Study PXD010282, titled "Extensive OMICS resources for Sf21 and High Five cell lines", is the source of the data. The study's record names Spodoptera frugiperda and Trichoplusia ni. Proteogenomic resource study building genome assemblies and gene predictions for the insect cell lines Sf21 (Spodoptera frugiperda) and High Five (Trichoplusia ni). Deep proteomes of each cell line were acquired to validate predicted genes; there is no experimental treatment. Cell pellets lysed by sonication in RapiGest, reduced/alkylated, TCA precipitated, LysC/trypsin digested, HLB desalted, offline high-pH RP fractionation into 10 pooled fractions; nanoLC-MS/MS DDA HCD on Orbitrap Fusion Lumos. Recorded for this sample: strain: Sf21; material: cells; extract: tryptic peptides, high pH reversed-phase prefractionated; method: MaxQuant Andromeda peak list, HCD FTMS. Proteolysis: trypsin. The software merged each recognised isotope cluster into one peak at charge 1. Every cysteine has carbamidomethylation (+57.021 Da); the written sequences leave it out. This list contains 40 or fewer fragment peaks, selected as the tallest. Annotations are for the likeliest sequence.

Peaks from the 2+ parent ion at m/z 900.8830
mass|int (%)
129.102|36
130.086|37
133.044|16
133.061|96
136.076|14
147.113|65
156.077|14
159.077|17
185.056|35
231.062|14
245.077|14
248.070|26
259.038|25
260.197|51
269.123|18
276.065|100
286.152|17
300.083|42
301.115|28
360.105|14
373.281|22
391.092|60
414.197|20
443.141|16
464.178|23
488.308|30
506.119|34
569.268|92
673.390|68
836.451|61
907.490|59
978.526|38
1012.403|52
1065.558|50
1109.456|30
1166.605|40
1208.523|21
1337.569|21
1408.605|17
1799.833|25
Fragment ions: {"b2": 276.065, "y6": 673.390, "y1": 147.113, "y7": 836.451, "b3": 391.092, "y8": 907.490, "y2": 260.197, "y10": 1065.558, "y11": 1166.605, "y9": 978.526, "y1-NH3": 130.086, "y1-H2O": 129.102, "b4": 506.119, "y4": 488.308, "internal-GQD": 301.115, "a2": 248.070, "internal-YGQD": 464.178, "y3": 373.281, "internal-GQDL": 414.197, "internal-SA": 159.077, "Imm-C(cam)": 133.044, "internal-DE": 245.077, "internal-DDE": 360.105, "internal-DD": 231.062, "Imm-Y": 136.076}
Ranked matches:
1) DCDDETSAAYGQDLIK | high, 99%
Mass error: -0.3 ppm
Share of listed intensity explained: 64%
Protein's organism: Spodoptera frugiperda